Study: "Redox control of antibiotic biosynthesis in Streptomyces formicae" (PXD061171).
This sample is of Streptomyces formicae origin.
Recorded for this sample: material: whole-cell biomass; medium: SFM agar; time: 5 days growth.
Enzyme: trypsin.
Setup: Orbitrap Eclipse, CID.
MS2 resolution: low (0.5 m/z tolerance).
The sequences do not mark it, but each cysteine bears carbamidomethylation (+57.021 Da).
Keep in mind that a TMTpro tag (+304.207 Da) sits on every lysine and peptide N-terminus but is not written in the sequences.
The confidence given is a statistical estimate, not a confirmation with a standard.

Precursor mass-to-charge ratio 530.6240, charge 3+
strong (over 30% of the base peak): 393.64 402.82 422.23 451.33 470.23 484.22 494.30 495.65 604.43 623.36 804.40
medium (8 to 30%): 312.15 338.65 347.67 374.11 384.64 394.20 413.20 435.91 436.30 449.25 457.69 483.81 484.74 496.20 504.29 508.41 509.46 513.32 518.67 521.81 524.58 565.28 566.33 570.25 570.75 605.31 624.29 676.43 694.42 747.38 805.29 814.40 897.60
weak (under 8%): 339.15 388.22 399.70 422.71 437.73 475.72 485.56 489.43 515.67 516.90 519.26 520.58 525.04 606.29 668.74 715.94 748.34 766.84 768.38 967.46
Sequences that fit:
- AWNAGYDGK: confident
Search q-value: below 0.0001; From protein: Peptidase S8/S53 domain-containing protein (KY5_3092, A0A291Q8I4); Precursor neutral mass: 1588.850 Da
Ion assignments: 451.33 is y1, 508.41 is y2, 623.36 is y3, 312.15 is y3^2, 393.64 is y4^2, 422.23 is y5^2, 457.69 is y6^2, 676.43 is b3, 747.38 is b4, 374.11 is b4^2, 804.40 is b5, 402.82 is b5^2, 967.46 is b6, 484.22 is b6^2, 570.25 is b8^2, 768.38 is y4-H2O, 624.29 is y3 isotope, 748.34 is b4 isotope, 805.29 is b5 isotope